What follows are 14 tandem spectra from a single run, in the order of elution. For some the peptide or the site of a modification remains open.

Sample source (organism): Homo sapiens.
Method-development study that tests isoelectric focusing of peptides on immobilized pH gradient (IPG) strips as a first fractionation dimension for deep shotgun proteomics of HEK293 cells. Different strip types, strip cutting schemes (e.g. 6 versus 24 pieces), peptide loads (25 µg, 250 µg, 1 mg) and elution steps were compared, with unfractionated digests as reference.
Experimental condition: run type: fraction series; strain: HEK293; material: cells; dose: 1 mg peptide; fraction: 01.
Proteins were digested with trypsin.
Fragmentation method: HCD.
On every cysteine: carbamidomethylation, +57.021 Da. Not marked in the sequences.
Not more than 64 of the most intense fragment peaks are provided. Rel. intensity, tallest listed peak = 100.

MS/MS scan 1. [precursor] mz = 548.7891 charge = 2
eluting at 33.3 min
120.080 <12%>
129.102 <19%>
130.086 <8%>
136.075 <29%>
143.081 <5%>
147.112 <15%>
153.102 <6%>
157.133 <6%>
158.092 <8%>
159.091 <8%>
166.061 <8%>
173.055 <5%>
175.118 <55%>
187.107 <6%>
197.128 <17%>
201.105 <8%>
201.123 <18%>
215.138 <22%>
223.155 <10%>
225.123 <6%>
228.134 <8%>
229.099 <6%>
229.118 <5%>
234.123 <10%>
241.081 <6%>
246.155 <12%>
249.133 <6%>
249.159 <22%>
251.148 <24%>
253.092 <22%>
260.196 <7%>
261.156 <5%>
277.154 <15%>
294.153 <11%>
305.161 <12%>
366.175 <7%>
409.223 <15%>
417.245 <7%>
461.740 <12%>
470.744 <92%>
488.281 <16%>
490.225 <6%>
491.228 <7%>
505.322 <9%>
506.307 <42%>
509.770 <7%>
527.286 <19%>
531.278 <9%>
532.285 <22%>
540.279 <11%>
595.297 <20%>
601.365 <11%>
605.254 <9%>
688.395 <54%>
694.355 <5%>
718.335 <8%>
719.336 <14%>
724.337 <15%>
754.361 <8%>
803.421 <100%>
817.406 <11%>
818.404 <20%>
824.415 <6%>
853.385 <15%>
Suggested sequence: [+43.0058]-LHDSLAIER (near certain)
Precursor mass error: -3.3 ppm; Share of listed intensity explained: 38%; Source protein: Signal peptidase complex subunit 2 (SPCS2, Q15005); Location: 215-223; Precursor neutral mass: 1095.564 Da
Fragment matches: 129.102 a1 | 158.092 y1-NH3 | 175.118 y1 | 294.153 b2 | 417.245 y3 | 470.744 y8++ | 488.281 y4 | 540.279 parent-NH3++ | 601.365 y5 | 688.395 y6 | 803.421 y7

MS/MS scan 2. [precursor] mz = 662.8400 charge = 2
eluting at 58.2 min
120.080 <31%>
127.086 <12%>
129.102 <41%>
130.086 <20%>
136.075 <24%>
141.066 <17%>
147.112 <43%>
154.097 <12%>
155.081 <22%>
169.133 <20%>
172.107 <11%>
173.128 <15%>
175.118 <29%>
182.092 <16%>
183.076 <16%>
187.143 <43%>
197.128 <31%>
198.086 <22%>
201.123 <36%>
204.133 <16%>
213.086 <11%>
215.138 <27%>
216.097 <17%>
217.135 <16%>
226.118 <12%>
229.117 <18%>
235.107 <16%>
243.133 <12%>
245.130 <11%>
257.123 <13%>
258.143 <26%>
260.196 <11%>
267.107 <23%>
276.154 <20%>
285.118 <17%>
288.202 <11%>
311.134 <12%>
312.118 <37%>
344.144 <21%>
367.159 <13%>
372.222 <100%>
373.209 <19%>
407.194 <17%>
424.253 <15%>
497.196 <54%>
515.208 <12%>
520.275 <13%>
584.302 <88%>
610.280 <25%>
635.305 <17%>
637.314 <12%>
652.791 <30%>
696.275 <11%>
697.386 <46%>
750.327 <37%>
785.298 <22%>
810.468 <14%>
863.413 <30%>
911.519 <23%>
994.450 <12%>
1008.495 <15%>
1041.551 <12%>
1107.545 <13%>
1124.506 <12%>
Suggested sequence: [+43.0058]-PGSETIIPDPAGK (near certain)
Precursor mass error: -1.2 ppm; Share of listed intensity explained: 42%; Source protein: Peroxiredoxin-4 (PRDX4, Q13162); Location: 251-263; Precursor neutral mass: 1323.665 Da
Fragment matches: 129.102 y1-H2O | 130.086 y1-NH3 | 141.066 b1 | 147.112 y1 | 198.086 b2 | 204.133 y2 | 226.118 internal PAG | 257.123 a3 | 258.143 y3-NH3 | 267.107 b3-H2O | 285.118 b3 | 372.222 y4 | 497.196 b5-H2O | 515.208 b5 | 584.302 y6 | 610.280 b6-H2O | 697.386 y7 | 810.468 y8 | 911.519 y9

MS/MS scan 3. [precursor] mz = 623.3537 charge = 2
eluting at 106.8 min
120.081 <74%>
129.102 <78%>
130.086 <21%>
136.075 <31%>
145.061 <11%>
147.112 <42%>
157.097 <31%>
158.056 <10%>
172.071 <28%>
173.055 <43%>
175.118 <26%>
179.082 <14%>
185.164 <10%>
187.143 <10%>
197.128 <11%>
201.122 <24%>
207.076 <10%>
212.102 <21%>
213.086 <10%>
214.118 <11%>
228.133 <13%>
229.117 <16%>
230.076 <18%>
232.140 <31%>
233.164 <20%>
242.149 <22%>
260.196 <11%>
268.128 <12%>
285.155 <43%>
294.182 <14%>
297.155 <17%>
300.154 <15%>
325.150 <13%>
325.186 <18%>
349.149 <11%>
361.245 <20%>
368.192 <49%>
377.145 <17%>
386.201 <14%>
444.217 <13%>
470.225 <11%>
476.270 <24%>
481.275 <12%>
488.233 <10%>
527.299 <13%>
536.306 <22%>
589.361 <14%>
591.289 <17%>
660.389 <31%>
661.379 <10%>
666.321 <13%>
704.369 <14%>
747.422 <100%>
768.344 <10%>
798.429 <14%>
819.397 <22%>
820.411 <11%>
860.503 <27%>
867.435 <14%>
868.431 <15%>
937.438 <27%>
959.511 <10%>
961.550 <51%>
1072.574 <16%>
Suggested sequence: [+43.0058]-IQTLSAIDTIK (near certain)
Precursor mass error: -3.8 ppm; Share of listed intensity explained: 49%; Source protein: Galectin-related protein (LGALSL, Q3ZCW2); Location: 151-161; Precursor neutral mass: 1244.693 Da
Fragment matches: 129.102 a1 | 130.086 y1-NH3 | 147.112 y1 | 157.097 b1 | 201.122 internal LS | 229.117 internal ID | 260.196 y2 | 268.128 b2-NH3 | 285.155 b2 | 300.154 internal AID | 361.245 y3 | 368.192 b3-H2O | 386.201 b3 | 476.270 y4 | 481.275 y9++ | 536.306 y10-H2O++ | 589.361 y5 | 660.389 y6 | 747.422 y7 | 860.503 y8 | 868.431 b8-NH3 | 961.550 y9 | 1072.574 y10-NH3

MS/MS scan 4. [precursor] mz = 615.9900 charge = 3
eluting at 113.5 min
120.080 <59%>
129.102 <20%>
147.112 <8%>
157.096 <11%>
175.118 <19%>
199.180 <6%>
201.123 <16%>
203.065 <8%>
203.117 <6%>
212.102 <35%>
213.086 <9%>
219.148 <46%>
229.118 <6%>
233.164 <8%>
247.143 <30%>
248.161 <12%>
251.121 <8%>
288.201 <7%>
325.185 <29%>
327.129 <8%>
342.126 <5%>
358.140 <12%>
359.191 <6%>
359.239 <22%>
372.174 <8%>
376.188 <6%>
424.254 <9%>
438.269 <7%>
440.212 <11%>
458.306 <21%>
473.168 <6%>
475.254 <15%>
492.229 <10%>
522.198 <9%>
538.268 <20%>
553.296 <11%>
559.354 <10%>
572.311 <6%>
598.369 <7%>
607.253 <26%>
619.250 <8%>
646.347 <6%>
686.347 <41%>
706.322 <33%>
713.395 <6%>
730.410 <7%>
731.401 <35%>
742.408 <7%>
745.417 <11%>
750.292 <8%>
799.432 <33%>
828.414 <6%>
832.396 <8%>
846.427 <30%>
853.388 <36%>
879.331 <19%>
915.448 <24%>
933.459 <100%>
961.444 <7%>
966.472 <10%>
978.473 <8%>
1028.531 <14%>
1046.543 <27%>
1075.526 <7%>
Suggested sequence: VFLDPNILSDDGTVALR picked at isotope +1 (toss-up); or VFLDPN[+0.9840]ILSDDGTVALR (long shot)
Source protein: Prolyl endopeptidase (PREP, P48147); Location: 112-128; Precursor neutral mass: 1844.948 Da (M+1 peak)
Fragment matches (best match): 120.080 Imm-F | 175.118 y1 | 201.123 internal LS | 203.065 internal SD | 212.102 internal PN | 213.086 internal DP | 219.148 a2 | 229.118 internal LD | 247.143 b2 | 288.201 y2 | 325.185 internal PNI | 327.129 internal DPN | 359.239 y3 | 438.269 internal PNIL | 440.212 internal LDPN | 458.306 y4 | 475.254 b4 | 559.354 y5 | 572.311 b5 | 598.369 y6-H2O | 686.347 b6 | 713.395 y7-H2O | 731.401 y7 | 799.432 b7 | 828.414 y8-H2O | 846.427 y8 | 915.448 y9-H2O | 933.459 y9 | 1028.531 y10-H2O | 1046.543 y10
Probably co-isolated: FMQDPMEIFVDDETK, charge 3, m/z 615.60; its peaks: 147.112 y1 | 248.161 y2 | 492.229 y4 | 522.198 b4 | 607.253 y5 | 619.250 b5 | 706.322 y6 | 750.292 b6 | 853.388 y7 | 879.331 b7 | 966.472 y8

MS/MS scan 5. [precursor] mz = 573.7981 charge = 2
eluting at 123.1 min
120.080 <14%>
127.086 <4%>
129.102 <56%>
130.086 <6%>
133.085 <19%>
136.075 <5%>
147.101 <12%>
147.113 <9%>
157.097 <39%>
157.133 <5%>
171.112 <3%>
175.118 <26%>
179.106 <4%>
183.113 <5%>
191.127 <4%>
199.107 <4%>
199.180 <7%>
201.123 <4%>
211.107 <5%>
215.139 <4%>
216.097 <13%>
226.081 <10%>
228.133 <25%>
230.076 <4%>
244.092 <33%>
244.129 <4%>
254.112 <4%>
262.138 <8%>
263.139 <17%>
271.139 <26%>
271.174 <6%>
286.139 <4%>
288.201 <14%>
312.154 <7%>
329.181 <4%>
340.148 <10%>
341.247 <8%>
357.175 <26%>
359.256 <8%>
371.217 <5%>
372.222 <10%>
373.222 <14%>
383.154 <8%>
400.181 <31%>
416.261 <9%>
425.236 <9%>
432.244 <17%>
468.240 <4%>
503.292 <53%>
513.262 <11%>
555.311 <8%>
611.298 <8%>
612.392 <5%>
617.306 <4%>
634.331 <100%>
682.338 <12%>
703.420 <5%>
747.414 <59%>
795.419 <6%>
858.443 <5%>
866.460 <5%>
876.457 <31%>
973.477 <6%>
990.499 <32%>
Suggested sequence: [+43.0058]-LNELMSQIR (near certain)
Precursor mass error: -4.0 ppm; Share of listed intensity explained: 66%; Source protein: Nucleoporin p54 (NUP54, Q7Z3B4); Location: 431-439; Precursor neutral mass: 1145.582 Da
Fragment matches: 129.102 a1 | 157.097 b1 | 175.118 y1 | 216.097 internal SQ | 226.081 internal NE-H2O | 244.092 internal NE | 254.112 b2-NH3 | 271.139 b2 | 271.174 y2-NH3 | 288.201 y2 | 329.181 internal SQI | 357.175 internal NEL | 383.154 b3-NH3 | 400.181 b3 | 416.261 y3 | 503.292 y4 | 513.262 b4 | 617.306 y5-NH3 | 634.331 y5 | 747.414 y6 | 858.443 y7-H2O | 876.457 y7 | 973.477 y8-NH3 | 990.499 y8

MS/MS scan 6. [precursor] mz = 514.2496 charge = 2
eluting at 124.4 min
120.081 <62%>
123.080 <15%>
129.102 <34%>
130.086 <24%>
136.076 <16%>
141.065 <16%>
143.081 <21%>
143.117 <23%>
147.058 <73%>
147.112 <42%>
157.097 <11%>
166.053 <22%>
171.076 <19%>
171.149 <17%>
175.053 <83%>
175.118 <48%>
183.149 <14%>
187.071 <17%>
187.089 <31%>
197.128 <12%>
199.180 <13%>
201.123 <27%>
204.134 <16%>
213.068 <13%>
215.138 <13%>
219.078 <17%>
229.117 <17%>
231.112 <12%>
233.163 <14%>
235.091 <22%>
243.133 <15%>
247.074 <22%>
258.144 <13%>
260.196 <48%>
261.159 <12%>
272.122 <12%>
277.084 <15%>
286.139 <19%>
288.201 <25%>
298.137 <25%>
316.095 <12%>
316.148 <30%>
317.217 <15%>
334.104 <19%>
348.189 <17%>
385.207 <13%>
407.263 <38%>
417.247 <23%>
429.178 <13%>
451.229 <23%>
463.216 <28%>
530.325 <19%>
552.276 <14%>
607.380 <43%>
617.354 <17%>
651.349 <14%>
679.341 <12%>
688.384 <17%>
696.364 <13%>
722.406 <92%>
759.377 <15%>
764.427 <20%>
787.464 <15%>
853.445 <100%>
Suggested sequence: [+43.0058]-MMDSLFLK (near certain)
Precursor mass error: -3.1 ppm; Share of listed intensity explained: 48%; Source protein: U3 small nucleolar ribonucleoprotein protein MPP10 (MPHOSPH10, O00566); Location: 499-506; Precursor neutral mass: 1026.485 Da
Fragment matches: 120.081 Imm-F | 129.102 y1-H2O | 130.086 y1-NH3 | 147.058 a1 | 147.112 y1 | 175.053 b1 | 260.196 y2 | 298.137 internal DSL-H2O | 316.095 internal MDS-H2O | 316.148 internal DSL | 334.104 internal MDS | 348.189 internal SLF | 407.263 y3 | 463.216 internal DSLF | 607.380 y5 | 722.406 y6 | 853.445 y7

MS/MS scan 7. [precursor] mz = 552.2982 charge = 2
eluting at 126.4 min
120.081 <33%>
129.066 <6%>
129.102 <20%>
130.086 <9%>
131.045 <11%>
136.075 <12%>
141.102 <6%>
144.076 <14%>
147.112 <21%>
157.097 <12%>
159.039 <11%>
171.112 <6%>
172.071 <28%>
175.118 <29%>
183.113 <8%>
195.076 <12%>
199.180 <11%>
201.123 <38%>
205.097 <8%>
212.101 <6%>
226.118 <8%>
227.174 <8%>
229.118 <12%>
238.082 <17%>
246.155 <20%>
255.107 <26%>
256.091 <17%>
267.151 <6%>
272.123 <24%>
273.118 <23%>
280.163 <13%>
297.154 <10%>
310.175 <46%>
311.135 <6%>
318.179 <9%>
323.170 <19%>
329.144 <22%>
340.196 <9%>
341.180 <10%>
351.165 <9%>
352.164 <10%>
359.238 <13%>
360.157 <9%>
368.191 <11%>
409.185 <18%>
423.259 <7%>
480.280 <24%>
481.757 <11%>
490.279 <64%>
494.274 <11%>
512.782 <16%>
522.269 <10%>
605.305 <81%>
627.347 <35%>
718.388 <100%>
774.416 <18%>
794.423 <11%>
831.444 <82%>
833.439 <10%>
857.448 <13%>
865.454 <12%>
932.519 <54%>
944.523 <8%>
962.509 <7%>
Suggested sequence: [+43.0058]-QTLLDMIAR (very likely)
Precursor mass error: +1.2 ppm; Share of listed intensity explained: 39%; Source protein: Cullin-3 (CUL3, Q13618); Location: 163-171; Precursor neutral mass: 1102.582 Da
Fragment matches: 144.076 a1 | 172.071 b1 | 175.118 y1 | 246.155 y2 | 255.107 b2-H2O | 256.091 b2-NH3 | 273.118 b2 | 359.238 y3 | 360.157 internal LDM | 368.191 b3-H2O | 490.279 y4 | 605.305 y5 | 718.388 y6 | 932.519 y8

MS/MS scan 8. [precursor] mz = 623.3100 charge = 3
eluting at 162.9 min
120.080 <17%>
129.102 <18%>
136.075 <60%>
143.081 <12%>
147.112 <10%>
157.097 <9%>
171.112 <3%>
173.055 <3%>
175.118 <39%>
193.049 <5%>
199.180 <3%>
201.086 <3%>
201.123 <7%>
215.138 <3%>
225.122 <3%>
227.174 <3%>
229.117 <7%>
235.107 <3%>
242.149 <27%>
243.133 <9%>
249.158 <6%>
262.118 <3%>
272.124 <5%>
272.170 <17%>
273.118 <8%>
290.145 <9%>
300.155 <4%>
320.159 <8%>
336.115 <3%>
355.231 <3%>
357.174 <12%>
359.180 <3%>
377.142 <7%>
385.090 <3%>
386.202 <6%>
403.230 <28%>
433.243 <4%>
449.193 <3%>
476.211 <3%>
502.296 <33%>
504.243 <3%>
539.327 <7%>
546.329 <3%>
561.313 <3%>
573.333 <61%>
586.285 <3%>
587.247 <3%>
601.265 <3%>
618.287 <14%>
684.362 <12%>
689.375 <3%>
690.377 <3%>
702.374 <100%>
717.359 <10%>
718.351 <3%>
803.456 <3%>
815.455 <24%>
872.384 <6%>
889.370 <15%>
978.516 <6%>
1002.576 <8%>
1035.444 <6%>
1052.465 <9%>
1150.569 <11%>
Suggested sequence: LQDFNVGDYIEAVLDR picked at isotope +1 (very likely)
Share of listed intensity explained: 81%; Source protein: Glycogen phosphorylase, brain form (PYGB, P11216); Location: 255-270; Precursor neutral mass: 1866.908 Da (M+1 peak)
Fragment matches: 120.080 Imm-F | 129.102 internal VG-CO | 136.075 Imm-Y | 157.097 internal VG | 171.112 internal AV | 173.055 internal GD | 175.118 y1 | 201.086 internal EA | 201.123 internal LD-CO | 215.138 internal IE-CO | 225.122 b2-NH3 | 229.117 internal LD | 242.149 b2 | 243.133 internal IE | 262.118 internal FN | 272.124 internal VGD | 273.118 y2-NH3 | 290.145 y2 | 300.155 internal EAV | 336.115 internal GDY | 357.174 b3 | 377.142 internal DFN | 386.202 y3-NH3 | 403.230 y3 | 476.211 internal DFNV | 502.296 y4 | 504.243 b4 | 573.333 y5 | 601.265 b5-NH3 | 618.287 b5 | 684.362 y6-H2O | 702.374 y6 | 717.359 b6 | 815.455 y7 | 872.384 b8-NH3 | 978.516 y8 | 1035.444 b9-NH3 | 1052.465 b9 | 1150.569 y10

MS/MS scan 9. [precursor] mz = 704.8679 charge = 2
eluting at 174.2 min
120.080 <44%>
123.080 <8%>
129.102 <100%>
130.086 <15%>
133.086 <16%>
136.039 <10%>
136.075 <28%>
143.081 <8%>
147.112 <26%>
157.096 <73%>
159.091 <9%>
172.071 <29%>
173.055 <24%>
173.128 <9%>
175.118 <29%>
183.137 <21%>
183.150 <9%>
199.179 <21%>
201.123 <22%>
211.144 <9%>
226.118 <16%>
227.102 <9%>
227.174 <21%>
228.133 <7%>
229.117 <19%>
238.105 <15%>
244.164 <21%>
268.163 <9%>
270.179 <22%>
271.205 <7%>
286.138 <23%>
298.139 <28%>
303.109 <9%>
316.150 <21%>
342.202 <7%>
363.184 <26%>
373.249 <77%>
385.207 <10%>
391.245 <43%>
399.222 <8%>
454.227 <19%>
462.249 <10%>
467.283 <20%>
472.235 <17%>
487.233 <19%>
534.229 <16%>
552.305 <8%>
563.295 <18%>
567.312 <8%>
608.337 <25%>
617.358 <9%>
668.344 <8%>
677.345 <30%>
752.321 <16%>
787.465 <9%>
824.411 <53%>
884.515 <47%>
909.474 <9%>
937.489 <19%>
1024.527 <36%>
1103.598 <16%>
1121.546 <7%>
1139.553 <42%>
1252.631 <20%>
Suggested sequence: [+43.0058]-IIDSLFNTVTDK (near certain)
Precursor mass error: -2.4 ppm; Share of listed intensity explained: 50%; Source protein: UDP-glucose 6-dehydrogenase (UGDH, O60701); Location: 318-329; Precursor neutral mass: 1407.721 Da
Fragment matches: 120.080 Imm-F | 129.102 a1 | 130.086 y1-NH3 | 147.112 y1 | 157.096 b1 | 173.128 internal SL-CO | 201.123 internal SL | 229.117 internal ID | 270.179 b2 | 298.139 internal IDS-H2O | 316.150 internal IDS | 363.184 y3 | 385.207 b3 | 454.227 b4-H2O | 462.249 y4 | 472.235 b4 | 563.295 y5 | 567.312 b5-H2O | 677.345 y6 | 824.411 y7 | 937.489 y8 | 1024.527 y9 | 1121.546 y10-H2O | 1139.553 y10 | 1252.631 y11

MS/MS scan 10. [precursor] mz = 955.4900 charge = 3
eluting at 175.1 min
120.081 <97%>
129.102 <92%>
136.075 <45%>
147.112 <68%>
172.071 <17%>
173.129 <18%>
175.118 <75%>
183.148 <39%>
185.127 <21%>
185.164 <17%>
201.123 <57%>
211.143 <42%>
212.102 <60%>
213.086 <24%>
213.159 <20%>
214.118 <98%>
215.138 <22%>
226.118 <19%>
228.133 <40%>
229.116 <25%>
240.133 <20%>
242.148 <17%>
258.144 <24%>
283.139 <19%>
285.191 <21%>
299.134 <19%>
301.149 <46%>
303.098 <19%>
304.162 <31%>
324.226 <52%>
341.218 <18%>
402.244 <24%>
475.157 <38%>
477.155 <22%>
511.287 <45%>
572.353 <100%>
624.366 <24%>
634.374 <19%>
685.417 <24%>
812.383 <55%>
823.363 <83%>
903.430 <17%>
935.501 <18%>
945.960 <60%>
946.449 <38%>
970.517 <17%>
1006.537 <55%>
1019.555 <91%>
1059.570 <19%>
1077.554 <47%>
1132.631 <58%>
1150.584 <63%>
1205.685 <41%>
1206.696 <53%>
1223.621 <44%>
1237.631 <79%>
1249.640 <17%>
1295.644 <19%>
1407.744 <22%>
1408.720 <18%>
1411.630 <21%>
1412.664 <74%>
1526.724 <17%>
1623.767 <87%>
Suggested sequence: [+43.0058]-AVSPLLLTTTNSSEGLSMGNYIGLINR (very likely)
Precursor mass error: -9.3 ppm; Share of listed intensity explained: 33%; Source protein: Interferon-induced, double-stranded RNA-activated protein kinase (EIF2AK2, P19525); Location: 81-107; Precursor neutral mass: 2863.448 Da
Fragment matches: 136.075 Imm-Y | 175.118 y1 | 214.118 b2 | 240.133 internal GLS-H2O | 258.144 internal GLS | 283.139 b3-H2O | 301.149 b3 | 324.226 internal PLL | 341.218 internal LIN | 402.244 y3 | 511.287 b5 | 572.353 y5 | 624.366 b6 | 1019.555 y9 | 1150.584 y10 | 1237.631 y11 | 1407.744 y13

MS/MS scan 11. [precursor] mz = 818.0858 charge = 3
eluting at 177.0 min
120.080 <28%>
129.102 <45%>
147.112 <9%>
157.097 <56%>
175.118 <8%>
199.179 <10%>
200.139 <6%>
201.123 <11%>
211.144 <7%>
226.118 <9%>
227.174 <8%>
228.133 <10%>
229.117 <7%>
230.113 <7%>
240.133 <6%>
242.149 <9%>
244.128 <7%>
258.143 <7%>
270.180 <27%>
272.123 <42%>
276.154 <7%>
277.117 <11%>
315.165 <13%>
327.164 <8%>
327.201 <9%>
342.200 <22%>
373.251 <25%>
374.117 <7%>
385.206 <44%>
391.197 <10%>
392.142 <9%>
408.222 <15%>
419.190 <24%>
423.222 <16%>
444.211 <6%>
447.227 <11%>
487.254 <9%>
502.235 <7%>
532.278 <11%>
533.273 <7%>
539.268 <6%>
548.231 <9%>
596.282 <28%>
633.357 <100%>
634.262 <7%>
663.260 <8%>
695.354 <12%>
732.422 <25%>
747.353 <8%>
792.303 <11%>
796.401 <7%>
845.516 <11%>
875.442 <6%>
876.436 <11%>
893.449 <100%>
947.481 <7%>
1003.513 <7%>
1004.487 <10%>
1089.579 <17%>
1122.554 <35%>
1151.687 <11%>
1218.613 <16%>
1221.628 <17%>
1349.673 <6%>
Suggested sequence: [+43.0058]-LLDFGSLSNLQVTQPTVGMNFK (near certain)
Precursor mass error: -4.6 ppm; Share of listed intensity explained: 56%; Source protein: Small ribosomal subunit protein eS17 (RPS17, P08708); Location: 108-129; Precursor neutral mass: 2451.236 Da
Fragment matches: 120.080 Imm-F | 129.102 a1 | 147.112 y1 | 157.097 b1 | 200.139 internal NL-CO | 201.123 internal SL | 226.118 internal QP | 228.133 internal NL | 229.117 internal LD | 230.113 internal TQ | 240.133 internal GSL-H2O | 242.149 internal LQ | 258.143 internal GSL | 270.180 b2 | 315.165 internal LSN | 327.164 internal TQP | 385.206 b3 | 391.197 y3-NH3 | 408.222 y3 | 447.227 y8++ | 532.278 b4 | 539.268 y4 | 596.282 y5 | 695.354 y6 | 796.401 y7 | 875.442 y8-H2O | 876.436 b8 | 893.449 y8 | 1003.513 y9-H2O | 1004.487 y9-NH3 | 1122.554 y10 | 1221.628 y11 | 1349.673 y12

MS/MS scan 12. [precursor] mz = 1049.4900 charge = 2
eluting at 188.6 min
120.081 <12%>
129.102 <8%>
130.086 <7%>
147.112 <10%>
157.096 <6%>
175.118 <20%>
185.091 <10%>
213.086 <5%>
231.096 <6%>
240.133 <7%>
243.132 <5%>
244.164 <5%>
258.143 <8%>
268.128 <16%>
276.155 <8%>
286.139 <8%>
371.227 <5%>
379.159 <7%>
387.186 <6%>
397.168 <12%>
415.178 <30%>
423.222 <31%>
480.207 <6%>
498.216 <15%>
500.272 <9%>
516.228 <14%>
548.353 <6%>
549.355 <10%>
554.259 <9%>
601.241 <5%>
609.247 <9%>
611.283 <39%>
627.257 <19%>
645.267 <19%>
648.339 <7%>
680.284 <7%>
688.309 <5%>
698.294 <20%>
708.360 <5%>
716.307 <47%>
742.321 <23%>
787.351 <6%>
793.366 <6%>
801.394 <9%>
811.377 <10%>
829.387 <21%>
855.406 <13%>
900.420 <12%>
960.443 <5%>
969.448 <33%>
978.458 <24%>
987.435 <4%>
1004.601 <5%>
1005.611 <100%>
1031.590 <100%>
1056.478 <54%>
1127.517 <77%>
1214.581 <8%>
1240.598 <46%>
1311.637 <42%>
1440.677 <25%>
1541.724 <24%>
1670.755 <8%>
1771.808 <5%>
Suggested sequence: [+43.0058]-VPSTETEALASNLMGMFEK (near certain)
Precursor mass error: -5.0 ppm; Share of listed intensity explained: 55%; Source protein: Rab GDP dissociation inhibitor alpha (GDI1, P31150); Location: 119-137; Precursor neutral mass: 2096.965 Da
Fragment matches: 120.081 Imm-F | 129.102 y1-H2O | 130.086 y1-NH3 | 147.112 y1 | 157.096 internal PS-CO | 185.091 internal PS | 213.086 internal TE-H2O | 231.096 internal TE | 240.133 b2 | 258.143 y2-H2O | 268.128 internal PST-H2O | 276.155 y2 | 286.139 internal PST | 415.178 internal PSTE | 423.222 y3 | 516.228 internal PSTET | 554.259 y4 | 611.283 y5 | 645.267 internal PSTETE | 742.321 y6 | 855.406 y7 | 969.448 y8 | 978.458 y18++ | 1056.478 y9 | 1127.517 y10 | 1240.598 y11 | 1311.637 y12 | 1440.677 y13 | 1541.724 y14 | 1670.755 y15 | 1771.808 y16

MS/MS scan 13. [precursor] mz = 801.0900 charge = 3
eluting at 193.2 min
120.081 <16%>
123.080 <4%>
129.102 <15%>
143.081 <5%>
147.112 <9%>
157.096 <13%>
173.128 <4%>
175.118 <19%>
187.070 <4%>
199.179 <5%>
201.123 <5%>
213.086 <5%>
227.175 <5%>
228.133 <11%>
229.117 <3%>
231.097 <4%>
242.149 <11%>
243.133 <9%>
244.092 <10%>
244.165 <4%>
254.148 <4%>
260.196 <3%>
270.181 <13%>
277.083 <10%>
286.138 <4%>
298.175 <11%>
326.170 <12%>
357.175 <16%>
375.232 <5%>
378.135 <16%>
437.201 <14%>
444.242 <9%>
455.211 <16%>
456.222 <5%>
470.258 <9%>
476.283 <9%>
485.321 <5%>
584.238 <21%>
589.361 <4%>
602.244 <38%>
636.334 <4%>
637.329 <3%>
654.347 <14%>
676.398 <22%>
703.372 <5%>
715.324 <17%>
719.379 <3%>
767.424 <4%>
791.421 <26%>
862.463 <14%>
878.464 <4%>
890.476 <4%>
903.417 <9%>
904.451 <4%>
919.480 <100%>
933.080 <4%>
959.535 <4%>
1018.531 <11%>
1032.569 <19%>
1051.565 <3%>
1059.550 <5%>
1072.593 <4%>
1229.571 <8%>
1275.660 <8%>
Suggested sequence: Q[+0.9840]LTEMLPSILNQLGADSLTSLR (likely); or QLTEMLPSILN[+0.9840]QLGADSLTSLR (long shot); or QLTEMLPSILNQ[+0.9840]LGADSLTSLR (long shot)
Source protein: Transcription factor BTF3 (BTF3, P20290); Location: 142-163; Precursor neutral mass: 2400.248 Da
Fragment matches (best match): 175.118 y1 | 242.149 internal LGA | 243.133 b2 | 244.092 internal GAD | 298.175 internal LPS | 326.170 b3-H2O | 357.175 internal LGAD | 375.232 y3 | 455.211 b4-H2O | 476.283 y4 | 589.361 y5 | 676.398 y6 | 791.421 y7 | 862.463 y8 | 919.480 y9 | 1032.569 y10

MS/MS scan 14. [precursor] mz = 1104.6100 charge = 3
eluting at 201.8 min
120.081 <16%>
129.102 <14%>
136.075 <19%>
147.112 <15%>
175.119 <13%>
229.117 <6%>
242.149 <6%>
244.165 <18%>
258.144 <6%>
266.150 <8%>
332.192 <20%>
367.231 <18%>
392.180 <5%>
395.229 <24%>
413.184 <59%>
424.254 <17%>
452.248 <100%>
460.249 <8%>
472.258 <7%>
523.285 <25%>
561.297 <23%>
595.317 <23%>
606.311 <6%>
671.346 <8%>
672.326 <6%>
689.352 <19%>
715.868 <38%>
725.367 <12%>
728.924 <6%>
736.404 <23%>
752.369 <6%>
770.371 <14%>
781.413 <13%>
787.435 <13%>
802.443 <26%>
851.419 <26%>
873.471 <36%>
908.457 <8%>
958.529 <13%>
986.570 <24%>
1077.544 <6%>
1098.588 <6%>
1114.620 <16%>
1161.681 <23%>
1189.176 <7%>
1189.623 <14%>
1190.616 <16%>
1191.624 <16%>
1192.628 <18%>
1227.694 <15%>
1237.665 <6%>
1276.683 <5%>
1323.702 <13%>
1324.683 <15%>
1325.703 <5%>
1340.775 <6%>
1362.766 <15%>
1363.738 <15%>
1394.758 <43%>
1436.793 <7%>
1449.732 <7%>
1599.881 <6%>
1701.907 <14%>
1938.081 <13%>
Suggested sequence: QGLLGAPPAMPLLN[+0.9840]GPALSTALLQLALQTQGQK (toss-up); or Q[+0.9840]GLLGAPPAMPLLNGPALSTALLQLALQTQGQK (long shot)
Source protein: Ribonucleoprotein PTB-binding 1 (RAVER1, Q8IY67); Location: 359-391; Precursor neutral mass: 3310.808 Da
Fragment matches (best match): 129.102 y1-H2O | 147.112 y1 | 242.149 internal LGA | 258.144 y2-NH3 | 266.150 internal APP | 332.192 y3 | 395.229 b4-NH3 | 452.248 b5-NH3 | 460.249 y4 | 523.285 b6-NH3 | 561.297 y5 | 671.346 y6-H2O | 672.326 y6-NH3 | 689.352 y6 | 787.435 b9-H2O | 802.443 y7 | 873.471 y8 | 986.570 y9 | 1114.620 y10 | 1227.694 y11 | 1340.775 y12 | 1599.881 b17 | 1938.081 y19